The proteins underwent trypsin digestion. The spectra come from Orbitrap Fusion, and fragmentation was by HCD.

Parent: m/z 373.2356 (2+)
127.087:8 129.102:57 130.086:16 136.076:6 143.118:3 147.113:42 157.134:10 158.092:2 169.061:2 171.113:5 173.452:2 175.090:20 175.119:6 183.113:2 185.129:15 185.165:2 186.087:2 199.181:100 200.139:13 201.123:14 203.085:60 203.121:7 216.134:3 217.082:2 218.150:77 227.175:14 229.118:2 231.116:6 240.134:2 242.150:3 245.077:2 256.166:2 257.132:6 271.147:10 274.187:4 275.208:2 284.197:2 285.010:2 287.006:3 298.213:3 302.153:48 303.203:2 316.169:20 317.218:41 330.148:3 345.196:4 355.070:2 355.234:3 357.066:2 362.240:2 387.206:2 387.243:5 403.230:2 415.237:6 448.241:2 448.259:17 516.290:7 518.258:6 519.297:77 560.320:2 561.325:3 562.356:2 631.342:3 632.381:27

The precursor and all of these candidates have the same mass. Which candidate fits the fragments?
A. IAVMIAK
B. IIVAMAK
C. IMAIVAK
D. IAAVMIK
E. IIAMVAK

E: IIAMVAK.

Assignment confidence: 0.99
What each peak is:
m/z 129.10: y1-H2O
m/z 130.09: y1-NH3
m/z 143.12: internal-VA-CO
m/z 147.11: y1
m/z 157.13: internal-IA-CO
m/z 171.11: internal-VA
m/z 175.09: internal-AM-CO
m/z 185.13: internal-IA
m/z 199.18: a2
m/z 200.14: y2-H2O
m/z 201.12: y2-NH3
m/z 203.09: internal-AM
m/z 203.12: internal-MV-CO
m/z 218.15: y2
m/z 227.18: b2
m/z 231.12: internal-MV
m/z 298.21: b3
m/z 302.15: internal-AMV
m/z 316.17: internal-IAM
m/z 317.22: y3
m/z 415.24: internal-IAMV
m/z 448.26: y4
m/z 519.30: y5
m/z 632.38: y6